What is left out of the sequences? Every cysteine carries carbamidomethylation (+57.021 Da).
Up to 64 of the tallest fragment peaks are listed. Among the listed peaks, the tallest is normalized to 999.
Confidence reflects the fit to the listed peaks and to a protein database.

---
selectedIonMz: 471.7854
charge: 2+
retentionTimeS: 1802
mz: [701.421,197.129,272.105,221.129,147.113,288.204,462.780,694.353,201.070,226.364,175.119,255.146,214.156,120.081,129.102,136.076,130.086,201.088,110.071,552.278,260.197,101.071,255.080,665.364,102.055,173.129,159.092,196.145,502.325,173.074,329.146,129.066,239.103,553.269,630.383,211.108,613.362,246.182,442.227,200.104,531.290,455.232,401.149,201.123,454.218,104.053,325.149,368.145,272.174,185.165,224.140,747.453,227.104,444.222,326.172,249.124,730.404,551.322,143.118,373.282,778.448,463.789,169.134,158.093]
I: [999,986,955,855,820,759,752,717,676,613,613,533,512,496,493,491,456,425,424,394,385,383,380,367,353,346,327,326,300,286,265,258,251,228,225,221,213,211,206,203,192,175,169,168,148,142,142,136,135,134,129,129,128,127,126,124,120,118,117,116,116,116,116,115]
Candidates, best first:
  QIAQEIIK (99%)
Modifications: none
Chemical formula: C42H75N11O13
Theoretical neutral mass: 941.5546 Da
Share of listed intensity explained: 34%
Cleavages seen: 6 of 7
Residues the ladder does not order: Q1-I2
Peak assignments:
| m/z | ion |
|---|---|
| 147.113 | y1 |
| 260.197 | y2 |
| 373.282 | y3 |
| 502.325 | y4 |
| 630.383 | y5 |
| 701.421 | y6 |
| 129.102 | y1-H2O |
| 130.086 | y1-NH3 |
| 613.362 | y5-NH3 |
| 224.140 | b2-H2O |
| 552.278 | b5-H2O |
| 665.364 | b6-H2O |
| 778.448 | b7-H2O |
| 101.071 | a1 |
| 214.156 | a2 |
| 462.780 | precursor-H2O 2+ |
| 329.146 | int. AQE |
| 442.227 | int. IAQE |
| 102.055 | immonium E |

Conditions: Organism of origin: Homo sapiens. The study tests whether a molecular glue-based PROTAC (CV2a), linking a 14-3-3/ERα stabilizer to a VHL ligand, stabilizes the 14-3-3/ERα complex in cells. MCF7 cells were treated with vehicle (DMSO) or 10 µM CV2a for 6 or 24 h, and endogenous 14-3-3 was immunoprecipitated and its interactors were profiled by label-free LC-MS/MS. Sample details: strain: MCF7; material: cells; extract: pan-14-3-3 immunoprecipitation. Digest: trypsin. Spectra were acquired by HCD fragmentation; the instrument was Orbitrap Exploris 480.